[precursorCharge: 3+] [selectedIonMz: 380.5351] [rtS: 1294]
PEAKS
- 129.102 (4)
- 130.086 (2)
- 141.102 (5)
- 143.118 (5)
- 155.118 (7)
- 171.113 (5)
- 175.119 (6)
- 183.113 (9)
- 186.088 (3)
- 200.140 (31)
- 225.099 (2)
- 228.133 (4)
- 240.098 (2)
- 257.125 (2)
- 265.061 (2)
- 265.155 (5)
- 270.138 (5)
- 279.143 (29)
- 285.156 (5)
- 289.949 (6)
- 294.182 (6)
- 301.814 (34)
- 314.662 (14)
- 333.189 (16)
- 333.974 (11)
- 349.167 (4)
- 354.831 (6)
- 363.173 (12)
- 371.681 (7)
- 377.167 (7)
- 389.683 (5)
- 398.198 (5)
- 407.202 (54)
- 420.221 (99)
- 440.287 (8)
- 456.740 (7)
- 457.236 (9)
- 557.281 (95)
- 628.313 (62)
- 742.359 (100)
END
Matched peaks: 742.359 = y7, 420.221 = y4, 557.281 = y5, 628.313 = y6, 407.202 = y8²⁺, 200.140 = a2, 279.143 = y5²⁺, 333.189 = y3, 314.662 = y6²⁺, 363.173 = y7-NH3²⁺, 456.740 = y9²⁺, 371.681 = y7²⁺, 175.119 = y1, 398.198 = y8-H2O²⁺, 171.113 = int VA, 285.156 = int VAN, 143.118 = int VA-CO, 270.138 = y5-H2O²⁺, 228.133 = b2, 186.088 = int AN, 257.125 = int ANA, 225.099 = int HS
Interpretation: NLVANAHSSAR
Certainty: confident
Modified residues: none
Chemical formula: C46H78N18O16
Error: -0.7 ppm
Bond coverage: 8 of 10
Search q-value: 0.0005
Source protein: Perilipin-4 (PLIN4, Q96Q06)
Residues: 34-44
Observed mass: 1138.583 Da
Order not fixed by the main ion series: N1-L2, S9-A10

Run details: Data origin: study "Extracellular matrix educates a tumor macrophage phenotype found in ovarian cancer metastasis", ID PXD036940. The sample was taken from Homo sapiens. Protease for the digest: trypsin. Spectra were acquired on Q Exactive.